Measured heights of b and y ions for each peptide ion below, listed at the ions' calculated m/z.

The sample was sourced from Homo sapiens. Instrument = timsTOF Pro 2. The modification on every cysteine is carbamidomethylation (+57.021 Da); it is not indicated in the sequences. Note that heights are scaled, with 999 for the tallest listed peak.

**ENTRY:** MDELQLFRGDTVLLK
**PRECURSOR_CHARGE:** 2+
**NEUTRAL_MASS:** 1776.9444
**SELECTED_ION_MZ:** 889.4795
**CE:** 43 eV
        mz  intensity annotation
    260.20        409        y2+
    373.28        232        y3+
    472.35        999        y4+
    573.40        509        y5+
    617.26        581        b5+
    745.45        286        y7+
   1090.54        263        b9+
   1205.56        268       b10+
   1306.61        363       b11+
   1405.68        245       b12+
   1518.76        350       b13+
$$$$

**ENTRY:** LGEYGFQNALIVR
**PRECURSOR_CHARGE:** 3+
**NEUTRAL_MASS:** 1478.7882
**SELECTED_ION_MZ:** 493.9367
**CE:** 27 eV
        mz  intensity annotation
    387.27        518        y3+
    500.36        640        y4+
    520.24        671        b5+
    571.39        389        y5+
    590.83        999      y10++
    667.31        666        b6+
    685.44        374        y6+
    909.41        497        b8+
$$$$

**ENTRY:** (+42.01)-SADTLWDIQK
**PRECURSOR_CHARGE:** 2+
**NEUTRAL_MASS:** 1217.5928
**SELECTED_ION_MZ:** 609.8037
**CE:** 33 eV
        mz  intensity annotation
    503.28        999        y4+
    689.36        992        y5+
    802.45        711        y6+
    903.49        758        y7+
   1018.52        758        y8+
$$$$

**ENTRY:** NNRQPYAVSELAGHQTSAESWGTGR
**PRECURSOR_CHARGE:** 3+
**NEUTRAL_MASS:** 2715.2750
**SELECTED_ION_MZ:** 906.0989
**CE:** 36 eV
        mz  intensity annotation
    576.29        409        y5+
    636.82        692      b11++
    863.40        523        y8+
    950.43        271        y9+
   1027.49        999      b19++
   1051.48        590       y10+
   1179.54        572       y11+
$$$$

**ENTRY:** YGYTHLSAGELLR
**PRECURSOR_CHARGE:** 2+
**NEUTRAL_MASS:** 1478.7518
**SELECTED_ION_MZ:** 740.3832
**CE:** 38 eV
        mz  intensity annotation
    288.20        500        y2+
    384.16        387        b3+
    401.29        653        y3+
    485.20        419        b4+
    587.35        516        y5+
    622.26        427        b5+
    658.39        266        y6+
    735.35        475        b6+
    745.42        999        y7+
    822.38        580        b7+
    858.50        528        y8+
    950.44        278        b9+
    995.56        709        y9+
   1079.48        238       b10+
   1096.61        399       y10+
   1316.70        362       y12+
$$$$

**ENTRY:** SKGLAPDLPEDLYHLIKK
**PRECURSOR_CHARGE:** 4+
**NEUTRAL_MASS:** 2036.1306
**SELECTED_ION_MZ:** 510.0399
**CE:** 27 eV
        mz  intensity annotation
    275.21        531        y2+
    386.24        580        b4+
    457.28        428        b5+
    579.83        611       y9++
    628.36        999      y10++
    669.36        736        b7+
    782.44        455        b8+
    826.46        410      y14++
   1029.61         94        y8+
   1158.65        531        y9+
$$$$